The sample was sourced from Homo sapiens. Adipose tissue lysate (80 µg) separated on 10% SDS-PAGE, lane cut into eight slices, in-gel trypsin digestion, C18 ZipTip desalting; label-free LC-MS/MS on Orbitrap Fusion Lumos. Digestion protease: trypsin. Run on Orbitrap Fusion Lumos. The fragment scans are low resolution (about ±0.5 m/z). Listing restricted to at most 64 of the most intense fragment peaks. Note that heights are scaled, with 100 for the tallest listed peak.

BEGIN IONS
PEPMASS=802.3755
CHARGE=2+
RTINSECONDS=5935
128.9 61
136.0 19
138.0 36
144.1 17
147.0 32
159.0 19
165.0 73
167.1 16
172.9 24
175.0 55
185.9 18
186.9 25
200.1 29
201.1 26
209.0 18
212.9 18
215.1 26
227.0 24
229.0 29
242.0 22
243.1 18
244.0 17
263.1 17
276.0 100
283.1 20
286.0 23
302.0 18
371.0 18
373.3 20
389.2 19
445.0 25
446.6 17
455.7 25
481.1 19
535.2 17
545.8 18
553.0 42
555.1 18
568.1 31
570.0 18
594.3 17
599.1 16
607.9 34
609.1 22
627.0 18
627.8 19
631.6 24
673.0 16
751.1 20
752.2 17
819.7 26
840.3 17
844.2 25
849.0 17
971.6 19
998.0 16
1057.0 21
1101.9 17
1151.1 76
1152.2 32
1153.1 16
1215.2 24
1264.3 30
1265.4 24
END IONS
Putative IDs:
- FQLSAEIM[Oxidation]DYQSR 0.90
Calculated monoisotopic mass: 1602.7348 Da
Precursor error: +1.0 ppm
Intensity explained: 18%
Cleavages seen: 4 of 12
Species: Homo sapiens
Precursor neutral mass: 1602.736 Da
Residues whose order the peaks leave open: F1-Q2, S4-D9, Y10-S12
Explained peaks: {"136.0": "imm Y", "175.0": "y1", "276.0": "b2", "371.0": "b3-H2O", "389.2": "b3", "535.2": "y4-H2O", "553.0": "y4", "1215.2": "y10"}